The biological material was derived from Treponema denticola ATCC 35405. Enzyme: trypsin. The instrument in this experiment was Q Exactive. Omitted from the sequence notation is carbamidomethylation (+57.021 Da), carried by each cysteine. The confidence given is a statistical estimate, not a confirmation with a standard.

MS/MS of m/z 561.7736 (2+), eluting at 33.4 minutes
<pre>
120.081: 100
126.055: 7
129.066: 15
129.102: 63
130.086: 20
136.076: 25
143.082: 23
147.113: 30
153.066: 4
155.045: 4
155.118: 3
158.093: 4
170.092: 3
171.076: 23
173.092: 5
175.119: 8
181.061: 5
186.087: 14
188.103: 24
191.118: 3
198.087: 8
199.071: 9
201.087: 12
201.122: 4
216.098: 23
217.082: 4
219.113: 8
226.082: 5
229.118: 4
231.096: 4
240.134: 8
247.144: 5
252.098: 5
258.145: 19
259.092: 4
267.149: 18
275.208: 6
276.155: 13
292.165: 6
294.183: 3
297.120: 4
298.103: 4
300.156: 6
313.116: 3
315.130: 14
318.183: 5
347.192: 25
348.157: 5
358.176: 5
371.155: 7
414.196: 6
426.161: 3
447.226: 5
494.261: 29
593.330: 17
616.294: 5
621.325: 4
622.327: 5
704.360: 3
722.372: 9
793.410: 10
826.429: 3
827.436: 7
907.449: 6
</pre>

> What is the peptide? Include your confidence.
NTNAEVFAEK, 0.99

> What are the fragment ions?
147.113 is y(1), 276.155 is y(2), 347.192 is y(3), 494.261 is y(4), 593.330 is y(5), 722.372 is y(6), 793.410 is y(7), 907.449 is y(8), 216.098 is b(2), 129.102 is y(1)-H2O, 130.086 is y(1)-NH3, 258.145 is y(2)-H2O, 704.360 is y(6)-H2O, 198.087 is b(2)-H2O, 199.071 is b(2)-NH3, 313.116 is b(3)-NH3, 188.103 is a(2), 158.093 is NA-CO internal, 173.092 is AE-CO internal, 186.087 is NA internal, 191.118 is FA-CO internal, 201.087 is AE internal, 201.122 is EV-CO internal, 219.113 is FA internal, 229.118 is EV internal, 247.144 is VF internal, 297.120 is NAE-H2O internal, 300.156 is AEV internal, 315.130 is NAE internal, 318.183 is VFA internal, 348.157 is FAE internal, 414.196 is NAEV internal, 447.226 is AEVF internal, 120.081 is immonium F